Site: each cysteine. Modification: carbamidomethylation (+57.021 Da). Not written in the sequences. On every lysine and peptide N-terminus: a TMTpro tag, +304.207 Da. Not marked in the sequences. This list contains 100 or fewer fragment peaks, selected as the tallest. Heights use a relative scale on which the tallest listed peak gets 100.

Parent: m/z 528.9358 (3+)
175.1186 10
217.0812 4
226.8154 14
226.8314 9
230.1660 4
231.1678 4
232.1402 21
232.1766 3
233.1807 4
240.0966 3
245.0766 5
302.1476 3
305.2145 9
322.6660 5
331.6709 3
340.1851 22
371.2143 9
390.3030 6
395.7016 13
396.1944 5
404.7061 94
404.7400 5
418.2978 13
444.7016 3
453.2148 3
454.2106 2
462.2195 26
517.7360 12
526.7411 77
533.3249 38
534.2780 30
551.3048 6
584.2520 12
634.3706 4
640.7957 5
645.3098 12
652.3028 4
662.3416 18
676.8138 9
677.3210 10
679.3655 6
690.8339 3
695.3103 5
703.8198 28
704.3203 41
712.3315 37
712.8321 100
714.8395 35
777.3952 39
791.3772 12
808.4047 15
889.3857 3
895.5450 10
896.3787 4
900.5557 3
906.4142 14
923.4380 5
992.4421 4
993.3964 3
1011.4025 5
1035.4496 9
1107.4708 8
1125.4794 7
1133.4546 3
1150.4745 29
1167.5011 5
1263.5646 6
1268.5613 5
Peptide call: LDEDEQYRGR
Probability: 99%
Modifications: only the fixed ones; Neutral mass: 1583.786 Da
Annotated peaks: 404.7061 y6^2+ | 526.7411 y8^2+ | 777.3952 b4 | 533.3249 b2 | 534.2780 y4-NH3 | 1150.4745 y9-NH3 | 462.2195 y7^2+ | 340.1851 y5^2+ | 232.1402 y2 | 662.3416 y5-NH3 | 808.4047 y6 | 395.7016 y6-H2O^2+ | 418.2978 b1 | 791.3772 y6-NH3 | 584.2520 y9^2+ | 517.7360 y8-H2O^2+ | 175.1186 y1 | 371.2143 y3-NH3 | 1035.4496 y8-NH3 | 305.2145 intact tag | 551.3048 y4 | 679.3655 y5 | 390.3030 a1 | 923.4380 y7 | 1167.5011 y9 | 396.1944 y6-NH3^2+ | 245.0766 int DE | 217.0812 int DE-CO | 634.3706 a3 | 331.6709 y5-NH3^2+ | 453.2148 y7-H2O^2+

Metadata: Protein cleavage by trypsin. The measurements were made on Orbitrap Fusion Lumos.